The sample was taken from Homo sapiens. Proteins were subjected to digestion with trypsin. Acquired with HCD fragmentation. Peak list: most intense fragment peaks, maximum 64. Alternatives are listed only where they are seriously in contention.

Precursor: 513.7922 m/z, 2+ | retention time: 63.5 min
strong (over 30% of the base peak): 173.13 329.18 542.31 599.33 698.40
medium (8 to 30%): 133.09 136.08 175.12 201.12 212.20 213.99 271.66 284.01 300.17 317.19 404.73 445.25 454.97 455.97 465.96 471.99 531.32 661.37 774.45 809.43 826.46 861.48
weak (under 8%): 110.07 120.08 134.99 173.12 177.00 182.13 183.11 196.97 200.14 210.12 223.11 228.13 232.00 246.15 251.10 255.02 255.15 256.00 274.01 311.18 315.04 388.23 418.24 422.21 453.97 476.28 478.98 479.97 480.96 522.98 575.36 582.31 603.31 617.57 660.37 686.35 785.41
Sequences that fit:
1. SIQVGPGAAAR (99%)
Mods: none
Monoisotopic mass: 1025.5618 Da
Share of listed intensity explained: 59%
Bonds covered: 9 of 10
Protein match: Two pore channel protein 2 (TPCN2, Q8NHX9)
Position in protein: 31-41
Observed mass: 1025.570 Da
Peaks accounted for:
173.13	a2
175.12	y1
183.11	b2-H2O
200.14	int(QV-CO)
201.12	b2
228.13	int(QV)
246.15	y2
271.66	y6++
300.17	y7++
317.19	y3
329.18	b3
388.23	y4
445.25	y5
542.31	y6
582.31	y7-NH3
599.33	y7
698.40	y8
809.43	y9-NH3
826.46	y9